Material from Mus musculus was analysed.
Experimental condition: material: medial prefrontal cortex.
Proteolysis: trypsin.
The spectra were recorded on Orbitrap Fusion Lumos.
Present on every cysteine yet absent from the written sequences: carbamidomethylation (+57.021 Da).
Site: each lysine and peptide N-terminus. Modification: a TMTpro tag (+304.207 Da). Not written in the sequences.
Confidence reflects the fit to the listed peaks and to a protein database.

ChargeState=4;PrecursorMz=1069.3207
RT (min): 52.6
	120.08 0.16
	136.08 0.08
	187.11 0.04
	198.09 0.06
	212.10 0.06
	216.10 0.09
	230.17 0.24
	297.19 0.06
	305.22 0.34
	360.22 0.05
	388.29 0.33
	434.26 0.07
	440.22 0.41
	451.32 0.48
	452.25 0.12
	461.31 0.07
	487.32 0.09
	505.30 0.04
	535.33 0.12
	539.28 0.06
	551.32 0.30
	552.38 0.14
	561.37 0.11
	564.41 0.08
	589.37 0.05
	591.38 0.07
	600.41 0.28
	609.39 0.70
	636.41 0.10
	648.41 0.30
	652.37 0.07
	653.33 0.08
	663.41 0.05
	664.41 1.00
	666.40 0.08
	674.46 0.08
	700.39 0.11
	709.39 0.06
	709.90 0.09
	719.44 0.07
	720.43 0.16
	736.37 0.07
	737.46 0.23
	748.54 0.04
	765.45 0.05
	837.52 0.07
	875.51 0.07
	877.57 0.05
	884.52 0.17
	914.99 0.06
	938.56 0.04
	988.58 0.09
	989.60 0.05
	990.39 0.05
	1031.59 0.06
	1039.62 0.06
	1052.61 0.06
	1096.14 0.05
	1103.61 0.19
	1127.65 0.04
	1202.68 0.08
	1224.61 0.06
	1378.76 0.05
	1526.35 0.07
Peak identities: 451.32: y1, 609.39: y3, 737.46: y4, 884.52: y5, 1031.59: y6, 452.25: b1, 551.32: b2, 664.41: b3, 875.51: b6, 988.58: b7, 1103.61: b8, 1202.68: b9, 1127.65: b15^2, 591.38: y3-H2O, 719.44: y4-H2O, 720.43: y4-NH3, 360.22: y4-H2O^2, 487.32: b2-CH4SO, 600.41: b3-CH4SO, 1039.62: b8-CH4SO, 636.41: a3, 198.09: internal NT-H2O, 212.10: internal PGG, 216.10: internal NT, 440.22: internal PGGID, 539.28: internal PGGIDV, 561.37: internal QK, 674.46: internal LQK, 837.52: internal YLQK, 120.08: imm(F), 136.08: imm(Y), 305.22: intact tag
Candidate: M(+15.99)VIPGGIDVNTYLQKPSQGMTSADDFFQGTK
Match confidence: 90%
Mods: oxidation on M1; Molecular formula: C171[13C]21H304N40[15N]6O58S2; Error: +7.4 ppm; Matched intensity: 68%; Cleavages seen: 13 of 30; From protein: Dihydropyrimidinase-related protein 1 (Crmp1, P97427); Position in protein: 64-94; Measured neutral mass: 4273.254 Da; Residues the ladder does not order: P4-G6, N10-K15, P16-D25, G29-T30
Likely interfering peptide: EAFLNTEDKGDSLDSVEALIK (3+, m/z 1069.60): 505.30: b2, 564.41: y2, 652.37: b3, 765.45: b4, 877.57: y5, 1224.61: b8